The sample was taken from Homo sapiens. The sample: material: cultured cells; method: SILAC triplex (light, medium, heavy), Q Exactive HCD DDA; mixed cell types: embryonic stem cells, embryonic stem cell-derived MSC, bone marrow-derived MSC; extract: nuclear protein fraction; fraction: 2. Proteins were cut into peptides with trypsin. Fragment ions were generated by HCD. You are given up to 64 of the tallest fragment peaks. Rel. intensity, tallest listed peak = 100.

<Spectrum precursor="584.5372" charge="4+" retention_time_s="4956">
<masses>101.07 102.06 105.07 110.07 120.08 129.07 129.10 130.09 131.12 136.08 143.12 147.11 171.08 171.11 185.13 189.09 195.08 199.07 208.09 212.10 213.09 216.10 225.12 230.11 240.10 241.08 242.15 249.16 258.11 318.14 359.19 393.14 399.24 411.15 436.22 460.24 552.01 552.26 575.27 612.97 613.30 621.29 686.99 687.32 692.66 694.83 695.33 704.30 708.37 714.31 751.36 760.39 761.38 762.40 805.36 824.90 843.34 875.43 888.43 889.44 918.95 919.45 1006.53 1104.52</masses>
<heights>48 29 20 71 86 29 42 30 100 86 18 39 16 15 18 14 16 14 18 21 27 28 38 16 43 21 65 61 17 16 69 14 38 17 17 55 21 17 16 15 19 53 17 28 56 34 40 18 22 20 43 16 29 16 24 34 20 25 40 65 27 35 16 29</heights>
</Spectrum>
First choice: LQQESTFLFHGNKTEDTPDK
Conf.: very strong, 99%
Chemical formula: C102H155N27O36 | Theoretical neutral mass: 2334.1128 Da | Matched intensity: 49% | Protein match: Nuclear pore complex protein Nup50 (NUP50, Q9UKX7) | Species: Homo sapiens | Neutral mass: 2334.120 Da
Peak assignments: 147.11 y(1), 359.19 y(3), 460.24 y(4), 575.27 y(5), 704.30 y(6), 805.36 y(7), 1104.52 y(10), 621.29 y(11)^2, 694.83 y(12)^2, 751.36 y(13)^2, 824.90 y(14)^2, 875.43 y(15)^2, 918.95 y(16)^2, 612.97 y(16)^3, 242.15 b(2), 687.32 b(6), 129.10 y(1)-H2O, 130.09 y(1)-NH3, 225.12 b(2)-NH3, 101.07 immonium Q, 102.06 immonium E, 110.07 immonium H, 120.08 immonium F, 613.30 y(16)^3+i, 695.33 y(12)^2+i, 919.45 y(16)^2+i